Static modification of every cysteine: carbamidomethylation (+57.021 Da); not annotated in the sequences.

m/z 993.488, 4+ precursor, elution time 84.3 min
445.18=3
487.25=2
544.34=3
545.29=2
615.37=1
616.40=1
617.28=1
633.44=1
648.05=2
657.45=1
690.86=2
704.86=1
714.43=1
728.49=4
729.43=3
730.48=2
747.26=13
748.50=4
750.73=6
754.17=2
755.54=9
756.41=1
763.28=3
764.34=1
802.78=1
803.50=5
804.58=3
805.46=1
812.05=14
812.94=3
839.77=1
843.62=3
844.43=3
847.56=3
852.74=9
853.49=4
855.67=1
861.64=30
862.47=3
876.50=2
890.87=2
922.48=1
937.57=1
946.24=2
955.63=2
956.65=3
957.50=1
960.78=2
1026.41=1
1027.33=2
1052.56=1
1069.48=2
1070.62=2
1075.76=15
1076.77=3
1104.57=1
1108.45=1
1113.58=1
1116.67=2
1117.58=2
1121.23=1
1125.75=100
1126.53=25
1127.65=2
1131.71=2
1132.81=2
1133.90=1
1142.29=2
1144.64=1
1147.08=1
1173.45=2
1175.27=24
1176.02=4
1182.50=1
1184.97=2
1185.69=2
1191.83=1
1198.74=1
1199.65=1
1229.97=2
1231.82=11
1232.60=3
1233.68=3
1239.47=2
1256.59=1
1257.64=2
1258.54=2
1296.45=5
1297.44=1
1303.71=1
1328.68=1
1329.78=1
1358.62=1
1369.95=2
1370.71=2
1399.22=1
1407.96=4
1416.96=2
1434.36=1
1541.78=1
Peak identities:
m/z 1125.75: y19++
m/z 1175.27: y20++
m/z 1231.82: y21++
m/z 1296.45: y22++
m/z 1369.95: y23++
m/z 1075.76: y27+++
m/z 747.26: b6
m/z 1233.68: b10
m/z 755.54: b12++
m/z 812.05: b13++
m/z 861.64: b14++
m/z 852.74: b14-H2O++
Candidate sequences:
- RYVITNPPYEFELVPTDLIFCLMQFDHNAGQSR (90%)
Observed mass: 3969.923 Da

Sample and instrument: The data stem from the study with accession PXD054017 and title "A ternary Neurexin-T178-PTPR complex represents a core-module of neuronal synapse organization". The study covers Mus musculus and Rattus norvegicus. Sample conditions: material: brain membrane fraction; treatment: affinity purification with anti-NRX1-3; method: Orbitrap Elite, CID top10. The enzyme used for digestion was trypsin. Precursors were fragmented using CID. MS2 resolution: low (0.5 m/z tolerance).